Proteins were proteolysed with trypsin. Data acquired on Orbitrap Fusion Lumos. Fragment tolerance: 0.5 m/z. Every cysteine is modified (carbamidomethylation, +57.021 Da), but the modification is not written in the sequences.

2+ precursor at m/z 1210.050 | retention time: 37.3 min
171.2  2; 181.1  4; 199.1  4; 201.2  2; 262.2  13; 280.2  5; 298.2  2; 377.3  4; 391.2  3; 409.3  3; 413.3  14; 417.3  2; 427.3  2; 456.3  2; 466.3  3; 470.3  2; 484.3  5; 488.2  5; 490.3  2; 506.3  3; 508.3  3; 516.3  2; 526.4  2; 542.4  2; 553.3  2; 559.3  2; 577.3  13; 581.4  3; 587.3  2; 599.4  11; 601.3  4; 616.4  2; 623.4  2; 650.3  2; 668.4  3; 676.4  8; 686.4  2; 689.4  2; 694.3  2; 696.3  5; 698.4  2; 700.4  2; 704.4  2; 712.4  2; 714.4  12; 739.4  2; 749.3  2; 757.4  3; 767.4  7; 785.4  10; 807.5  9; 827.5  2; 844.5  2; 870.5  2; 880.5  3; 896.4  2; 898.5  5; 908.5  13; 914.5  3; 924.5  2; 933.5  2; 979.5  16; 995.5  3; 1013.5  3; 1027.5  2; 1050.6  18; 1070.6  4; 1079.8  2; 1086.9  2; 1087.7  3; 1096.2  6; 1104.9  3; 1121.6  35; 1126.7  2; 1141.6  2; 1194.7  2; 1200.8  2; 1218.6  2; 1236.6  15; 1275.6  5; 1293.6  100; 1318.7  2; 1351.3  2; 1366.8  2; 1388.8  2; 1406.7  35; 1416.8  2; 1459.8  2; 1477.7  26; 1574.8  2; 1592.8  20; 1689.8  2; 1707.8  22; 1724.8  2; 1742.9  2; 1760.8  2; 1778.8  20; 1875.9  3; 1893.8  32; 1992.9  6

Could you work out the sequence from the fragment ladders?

Precursor m/z = 1210.050, charge = 2+, neutral mass = 2418.085 Da.

Take water plus a proton (19.018) as the start and read the y series from the C-terminus:
y2 262.2: +243.2 = tentatively D + K/Q, or E + N, or G + W, or R + S, order unknown
y3 377.3: +115.1 = D
y4 506.3: +129.0 = E
y5 577.3: +71.0 = A
y6 676.4: +99.1 = V
y7 807.5: +131.1 = M
y8 908.5: +101.0 = T
y9 979.5: +71.0 = A
y10 1050.6: +71.1 = A
y11 1121.6: +71.0 = A
y12 1236.6: +115.0 = D
y13 1293.6: +57.0 = G
y14 1406.7: +113.1 = L/I
y15 1477.7: +71.0 = A
y16 1592.8: +115.1 = D
y17 1707.8: +115.0 = D
y18 1778.8: +71.0 = A
y19 1893.8: +115.0 = D
y20 1992.9: +99.1 = V
Remainder from the last y ion to MH+: 426.2 = an unresolved gap

The b ions, taken from the N-terminus, build up from a proton (1.007):
b? 427.3: +426.3 = an unresolved gap
b? 526.4: +99.1 = V
b? 712.4: +186.0 = tentatively W, or A + D, or E + G, or S + V, order unknown
b? 1013.5: +301.1 = tentatively D + W, order unknown

So far the sequence reads [gap 426.3]VDADDALGDAAATMVAED[gap 243.2], with masses in place of the unread parts. Mass does not tell L from I, so L stands for either.

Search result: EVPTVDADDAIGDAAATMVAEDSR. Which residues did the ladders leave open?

426.3 Da is EVPT, whose residues add up to 426.211.
243.2 Da is SR, whose residues add up to 243.133.
Peptide mass: 2418.086 Da (calculated).

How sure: 99%
Identified fragments:
y13	1293.6
y11	1121.6
y14	1406.7
y19	1893.8
y15	1477.7
y17	1707.8
y16	1592.8
y18	1778.8
y10	1050.6
y9	979.5
y12	1236.6
y5	577.3
y8	908.5
y2	262.2
y7	807.5
y6	676.4
y22 2+	1096.2
y20	1992.9
y4-H2O	488.2
y13-H2O	1275.6
y3	377.3
b10	1013.5
y4	506.3
y19-H2O	1875.9
b10-H2O	995.5
b5-H2O	508.3
b4-H2O	409.3
a9	914.5
y14-H2O	1388.8
a3	298.2
y17-H2O	1689.8
y16-H2O	1574.8
a2	201.2
y12-H2O	1218.6
b7	712.4
b4	427.3
b5	526.4